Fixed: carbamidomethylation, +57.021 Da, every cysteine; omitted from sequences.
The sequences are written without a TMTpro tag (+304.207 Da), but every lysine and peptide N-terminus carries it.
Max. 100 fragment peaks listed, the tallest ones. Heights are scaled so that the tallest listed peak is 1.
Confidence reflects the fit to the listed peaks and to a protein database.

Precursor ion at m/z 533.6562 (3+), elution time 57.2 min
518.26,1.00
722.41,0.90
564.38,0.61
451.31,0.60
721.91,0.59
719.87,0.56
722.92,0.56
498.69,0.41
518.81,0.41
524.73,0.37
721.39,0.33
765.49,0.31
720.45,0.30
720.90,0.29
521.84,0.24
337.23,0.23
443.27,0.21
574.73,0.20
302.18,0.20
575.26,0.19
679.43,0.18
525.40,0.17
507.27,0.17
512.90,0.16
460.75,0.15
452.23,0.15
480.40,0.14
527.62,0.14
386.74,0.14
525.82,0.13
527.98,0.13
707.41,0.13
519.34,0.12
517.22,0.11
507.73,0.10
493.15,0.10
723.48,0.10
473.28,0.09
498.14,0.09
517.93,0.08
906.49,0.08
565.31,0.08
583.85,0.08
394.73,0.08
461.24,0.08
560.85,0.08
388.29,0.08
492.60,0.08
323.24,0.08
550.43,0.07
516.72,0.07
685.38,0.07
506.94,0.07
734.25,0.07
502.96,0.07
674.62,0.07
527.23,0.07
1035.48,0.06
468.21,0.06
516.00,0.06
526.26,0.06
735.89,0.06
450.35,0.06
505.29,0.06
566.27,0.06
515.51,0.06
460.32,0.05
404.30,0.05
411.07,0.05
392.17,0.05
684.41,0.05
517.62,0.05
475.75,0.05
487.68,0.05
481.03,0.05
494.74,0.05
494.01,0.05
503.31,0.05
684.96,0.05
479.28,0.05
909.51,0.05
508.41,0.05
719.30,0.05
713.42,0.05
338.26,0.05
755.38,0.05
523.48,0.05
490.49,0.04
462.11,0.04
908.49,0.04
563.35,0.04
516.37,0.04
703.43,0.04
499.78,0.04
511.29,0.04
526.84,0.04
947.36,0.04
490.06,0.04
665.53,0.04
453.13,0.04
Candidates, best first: {"RCVTVDLK": 0.99}
PTMs: only the fixed ones | Chemical formula: C57[13C]14H125N15[15N]4O19S | Error: -0.2 ppm | Backbone bonds with an ion: 4 of 7 | Taxon: Streptomyces formicae | Precursor neutral mass: 1597.947 Da | Residues the ladder does not order: R1-V3, T4-V5
Peaks accounted for: b_6(2+) 518.26, y_2 564.38, y_1 451.31, b_3 720.45, b_7(2+) 574.73, y_3 679.43, b_5(2+) 460.75, y_1 iso1 452.23, precursor-H2O(3+) 527.62, y_2 iso1 565.31, b_6 1035.48, b_3-NH3 703.43

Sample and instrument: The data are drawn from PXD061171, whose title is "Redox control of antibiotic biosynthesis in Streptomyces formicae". The sample originates from Streptomyces formicae. The sample: material: whole-cell biomass; medium: SFM agar; time: 5 days growth. The proteins underwent trypsin digestion. Measured on Orbitrap Eclipse (CID). Expect fragment mass errors of up to 0.5 m/z.